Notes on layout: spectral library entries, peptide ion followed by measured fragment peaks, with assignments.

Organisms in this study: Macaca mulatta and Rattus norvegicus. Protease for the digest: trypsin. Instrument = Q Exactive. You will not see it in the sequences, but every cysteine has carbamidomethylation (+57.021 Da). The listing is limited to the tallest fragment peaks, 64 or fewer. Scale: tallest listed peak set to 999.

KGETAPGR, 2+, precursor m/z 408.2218
peak 69.9504 I=27;
peak 70.0655 I=195 (imm(P));
peak 72.0810 I=284;
peak 84.0446 I=61 (imm(E-H2O));
peak 84.0810 I=999 (imm(K-NH3));
peak 86.0967 I=225;
peak 97.4853 I=114;
peak 129.1017 I=381;
peak 130.0859 I=58;
peak 147.1114 I=44;
peak 169.0965 I=36 (b2-NH3);
peak 175.1182 I=63 (y1);
peak 204.1332 I=41;
peak 226.1168 I=44 (int(APG));
peak 278.1513 I=39;
peak 329.1911 I=40 (y3);
peak 399.7086 I=57 (prec-NH3++);
peak 501.2771 I=62 (y5);
peak 557.2889 I=132;
peak 630.3126 I=41 (y6);
peak 687.3378 I=386 (y7)
Certainty: confident, 99%